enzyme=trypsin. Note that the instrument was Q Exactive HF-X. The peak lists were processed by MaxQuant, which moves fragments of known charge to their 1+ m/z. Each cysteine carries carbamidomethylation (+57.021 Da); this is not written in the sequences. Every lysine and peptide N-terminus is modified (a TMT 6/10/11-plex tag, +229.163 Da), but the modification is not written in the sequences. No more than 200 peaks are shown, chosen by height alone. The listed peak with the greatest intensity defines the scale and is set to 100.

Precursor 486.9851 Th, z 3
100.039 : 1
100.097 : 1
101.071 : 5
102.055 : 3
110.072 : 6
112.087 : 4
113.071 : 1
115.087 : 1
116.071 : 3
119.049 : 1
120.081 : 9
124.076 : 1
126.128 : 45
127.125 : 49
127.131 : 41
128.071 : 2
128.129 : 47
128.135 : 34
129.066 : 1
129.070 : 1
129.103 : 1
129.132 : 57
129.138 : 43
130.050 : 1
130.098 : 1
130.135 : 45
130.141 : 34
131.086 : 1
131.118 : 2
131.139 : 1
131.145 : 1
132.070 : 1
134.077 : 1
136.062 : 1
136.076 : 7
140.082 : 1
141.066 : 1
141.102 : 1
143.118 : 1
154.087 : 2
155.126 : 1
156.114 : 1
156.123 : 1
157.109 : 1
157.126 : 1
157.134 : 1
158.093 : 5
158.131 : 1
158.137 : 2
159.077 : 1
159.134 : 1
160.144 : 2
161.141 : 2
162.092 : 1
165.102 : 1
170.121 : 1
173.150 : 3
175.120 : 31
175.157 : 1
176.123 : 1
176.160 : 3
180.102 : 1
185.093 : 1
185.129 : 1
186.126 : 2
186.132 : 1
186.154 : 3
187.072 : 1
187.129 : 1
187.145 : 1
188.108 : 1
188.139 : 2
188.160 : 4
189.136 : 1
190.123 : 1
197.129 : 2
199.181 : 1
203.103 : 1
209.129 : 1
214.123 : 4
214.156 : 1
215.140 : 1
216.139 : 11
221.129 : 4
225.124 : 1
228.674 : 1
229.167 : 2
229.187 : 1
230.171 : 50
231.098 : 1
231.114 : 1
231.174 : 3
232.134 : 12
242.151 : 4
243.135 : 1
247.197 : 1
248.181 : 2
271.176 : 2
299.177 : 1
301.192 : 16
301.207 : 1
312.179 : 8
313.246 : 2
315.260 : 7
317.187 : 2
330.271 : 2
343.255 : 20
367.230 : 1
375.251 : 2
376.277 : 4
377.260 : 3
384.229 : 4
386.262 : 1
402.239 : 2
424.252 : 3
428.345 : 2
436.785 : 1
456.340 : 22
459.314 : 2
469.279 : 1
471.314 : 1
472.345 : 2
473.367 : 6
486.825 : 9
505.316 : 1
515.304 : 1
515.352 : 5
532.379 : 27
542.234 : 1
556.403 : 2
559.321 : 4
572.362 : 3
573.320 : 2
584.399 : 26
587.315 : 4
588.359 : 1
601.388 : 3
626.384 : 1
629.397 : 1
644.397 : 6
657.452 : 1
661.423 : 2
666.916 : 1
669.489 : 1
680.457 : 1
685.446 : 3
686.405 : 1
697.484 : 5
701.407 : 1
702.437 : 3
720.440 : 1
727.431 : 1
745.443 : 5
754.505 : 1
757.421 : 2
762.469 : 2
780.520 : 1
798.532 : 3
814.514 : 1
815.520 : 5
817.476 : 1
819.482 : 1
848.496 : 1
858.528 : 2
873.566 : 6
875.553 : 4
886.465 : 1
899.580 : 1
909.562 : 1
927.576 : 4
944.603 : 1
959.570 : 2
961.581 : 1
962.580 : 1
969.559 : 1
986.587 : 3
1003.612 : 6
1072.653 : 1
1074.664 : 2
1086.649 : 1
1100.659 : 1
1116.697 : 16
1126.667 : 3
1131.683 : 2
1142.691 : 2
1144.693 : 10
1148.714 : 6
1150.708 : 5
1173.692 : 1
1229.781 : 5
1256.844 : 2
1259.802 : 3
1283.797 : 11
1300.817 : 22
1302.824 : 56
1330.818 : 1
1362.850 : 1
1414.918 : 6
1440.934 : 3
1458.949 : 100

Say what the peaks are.
101.071 (Q immonium), 102.055 (E immonium), 112.087 (R-NH3 immonium), 126.128 (reporter), 127.125 (reporter), 127.131 (reporter), 128.129 (reporter), 128.135 (reporter), 129.132 (reporter), 129.138 (reporter), 130.135 (reporter), 130.141 (reporter), 131.139 (reporter), 131.145 (reporter), 157.109 (y1-H2O), 158.093 (y1-NH3), 175.120 (y1), 176.123 (y1 isotope), 230.171 (whole tag), 231.174 (whole tag isotope), 315.260 (a1), 343.255 (b1), 428.345 (a2), 456.340 (b2), 515.352 (y2-NH3), 532.379 (y2), 556.403 (a3), 584.399 (b3), 588.359 (int(TEK)), 644.397 (y3-NH3), 661.423 (y3), 669.489 (a4), 680.457 (b4-NH3), 697.484 (b4), 745.443 (y4-NH3), 762.469 (y4), 780.520 (b5-H2O), 798.532 (b5), 858.528 (y5-NH3), 875.553 (y5), 899.580 (a6), 909.562 (b6-H2O), 927.576 (b6), 986.587 (y6-NH3), 1003.612 (y6), 1116.697 (y7), 1458.949 (precursor)

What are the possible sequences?
  LLQLTEKR 99%

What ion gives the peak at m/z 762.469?
mz=762.469; ion=y4; description=the last 4 residues (TEKR), charge 1+

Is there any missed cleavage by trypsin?
Total missed: 1 (after K7).